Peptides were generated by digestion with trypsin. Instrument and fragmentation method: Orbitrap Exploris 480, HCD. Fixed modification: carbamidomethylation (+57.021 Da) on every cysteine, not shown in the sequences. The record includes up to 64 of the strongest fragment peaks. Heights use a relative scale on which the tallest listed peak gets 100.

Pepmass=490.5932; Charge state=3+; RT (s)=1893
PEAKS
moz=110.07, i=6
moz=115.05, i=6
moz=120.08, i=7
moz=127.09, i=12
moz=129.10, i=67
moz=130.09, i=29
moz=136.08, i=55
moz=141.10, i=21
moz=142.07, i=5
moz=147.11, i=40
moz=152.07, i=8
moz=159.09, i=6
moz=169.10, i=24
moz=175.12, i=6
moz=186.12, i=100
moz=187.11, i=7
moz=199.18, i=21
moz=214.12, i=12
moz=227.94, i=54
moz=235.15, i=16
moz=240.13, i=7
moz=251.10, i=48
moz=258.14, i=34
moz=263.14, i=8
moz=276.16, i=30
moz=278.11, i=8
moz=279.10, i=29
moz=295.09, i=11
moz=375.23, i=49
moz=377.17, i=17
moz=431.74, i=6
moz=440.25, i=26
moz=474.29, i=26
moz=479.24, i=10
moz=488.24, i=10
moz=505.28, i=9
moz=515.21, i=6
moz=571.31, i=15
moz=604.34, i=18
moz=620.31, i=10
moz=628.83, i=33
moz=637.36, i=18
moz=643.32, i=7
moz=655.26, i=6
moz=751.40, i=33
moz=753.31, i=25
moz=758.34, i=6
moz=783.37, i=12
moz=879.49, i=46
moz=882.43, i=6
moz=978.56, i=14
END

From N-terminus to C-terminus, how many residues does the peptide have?
A total of 12 residues.

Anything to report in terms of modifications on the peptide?
Modifications to report: none.

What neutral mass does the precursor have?
That works out to 1468.758 Da: (m/z − 1.00728) × 3.

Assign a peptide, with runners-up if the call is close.
1. NVDYVKNYVVEK, probability 0.99

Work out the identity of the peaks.
mz,ion
186.12,a2
129.10,y1-H2O
136.08,Imm-Y
375.23,y3
251.10,internal DY-CO
879.49,y7
147.11,y1
258.14,y2-H2O
628.83,y10(2+)
751.40,y6
276.16,y2
279.10,internal DY
130.09,y1-NH3
440.25,y7(2+)
474.29,y4
637.36,y5
235.15,internal YV-CO
571.31,y9(2+)
978.56,y8
214.12,b2
620.31,y10-NH3(2+)
505.28,internal YVKN
263.14,internal YV
278.11,internal NY
431.74,y7-NH3(2+)

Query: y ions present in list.
y1, y2, y3, y4, y5, y6, y7, y8, y9 and y10.

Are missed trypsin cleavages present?
Cleavage was missed after K6, for a total of 1.

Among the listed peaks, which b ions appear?
b2.